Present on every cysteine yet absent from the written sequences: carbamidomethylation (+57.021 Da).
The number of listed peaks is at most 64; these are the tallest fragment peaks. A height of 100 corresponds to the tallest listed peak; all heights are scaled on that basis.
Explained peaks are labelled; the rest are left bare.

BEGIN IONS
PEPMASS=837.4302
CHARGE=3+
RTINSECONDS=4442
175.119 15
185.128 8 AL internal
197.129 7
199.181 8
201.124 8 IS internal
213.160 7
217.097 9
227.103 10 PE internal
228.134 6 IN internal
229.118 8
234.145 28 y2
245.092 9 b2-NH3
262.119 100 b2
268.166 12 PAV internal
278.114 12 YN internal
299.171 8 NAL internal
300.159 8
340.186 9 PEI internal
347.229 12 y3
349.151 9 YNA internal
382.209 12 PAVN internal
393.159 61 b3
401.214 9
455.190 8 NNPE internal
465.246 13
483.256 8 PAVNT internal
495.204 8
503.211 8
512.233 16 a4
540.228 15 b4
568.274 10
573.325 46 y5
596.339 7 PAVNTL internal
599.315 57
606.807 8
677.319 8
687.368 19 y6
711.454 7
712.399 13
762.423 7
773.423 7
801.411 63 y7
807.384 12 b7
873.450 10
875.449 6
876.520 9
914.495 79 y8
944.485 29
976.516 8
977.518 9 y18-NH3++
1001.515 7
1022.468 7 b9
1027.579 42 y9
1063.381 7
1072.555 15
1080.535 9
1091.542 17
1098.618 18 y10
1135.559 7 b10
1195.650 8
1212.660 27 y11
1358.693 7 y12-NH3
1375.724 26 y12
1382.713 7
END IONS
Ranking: {"FNMFPAVNTLYNALINNPEISK": "toss-up, 50%", "FNMFPAVNTLYNALLNNPEISK": "toss-up, 50%"}

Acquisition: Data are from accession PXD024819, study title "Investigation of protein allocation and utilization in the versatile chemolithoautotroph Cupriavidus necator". Species of origin: Cupriavidus necator H16. Conditions of this sample: strain: H16 (DSM 428); genome: GCA_000009285.2; material: whole cells; setting: chemostat steady state; medium: minimal medium, ammonium limitation (fructose carbon source); dilution rate: 0.25 per hour. The digestion used trypsin. Recorded with HCD fragmentation (instrument: Q Exactive HF).